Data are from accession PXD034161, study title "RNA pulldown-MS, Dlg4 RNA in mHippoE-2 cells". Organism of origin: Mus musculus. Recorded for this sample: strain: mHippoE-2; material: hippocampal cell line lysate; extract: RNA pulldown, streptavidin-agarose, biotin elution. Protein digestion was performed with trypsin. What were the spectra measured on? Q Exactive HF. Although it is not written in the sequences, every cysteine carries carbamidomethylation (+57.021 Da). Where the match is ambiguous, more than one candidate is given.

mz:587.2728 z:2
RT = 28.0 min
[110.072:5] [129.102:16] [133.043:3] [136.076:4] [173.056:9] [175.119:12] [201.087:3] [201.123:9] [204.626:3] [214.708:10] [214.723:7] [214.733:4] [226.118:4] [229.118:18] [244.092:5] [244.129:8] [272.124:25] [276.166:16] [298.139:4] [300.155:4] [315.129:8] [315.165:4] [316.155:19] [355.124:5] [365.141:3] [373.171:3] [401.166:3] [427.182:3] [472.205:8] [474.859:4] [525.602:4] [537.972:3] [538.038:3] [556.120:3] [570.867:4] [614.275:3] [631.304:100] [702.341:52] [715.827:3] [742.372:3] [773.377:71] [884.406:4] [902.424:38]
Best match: GDVEAAPEETR
Est. probability: 99%
Alternatives: none
Mods: none
Formula: C47H76N14O21
Theoretical neutral mass: 1172.5309 Da
Mass error: +0.1 ppm
Matched intensity: 80%
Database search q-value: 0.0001
Source protein: ATP-dependent DNA helicase Q4 (Recql4, Q75NR7)
Precursor neutral mass: 1172.531 Da
Order not fixed by the main ion series: G1-D2, P7-E9
Annotated peaks: b2 at 173.056 | y1 at 175.119 | internal-EA at 201.087 | internal-VE-CO at 201.123 | internal-VE at 229.118 | a3 at 244.129 | b3 at 272.124 | y2 at 276.166 | internal-APE at 298.139 | internal-VEA at 300.155 | y5^2 at 316.155 | a4 at 373.171 | b4 at 401.166 | internal-APEE at 427.182 | b5 at 472.205 | y5-NH3 at 614.275 | y5 at 631.304 | y6 at 702.341 | y7 at 773.377 | y8-H2O at 884.406 | y8 at 902.424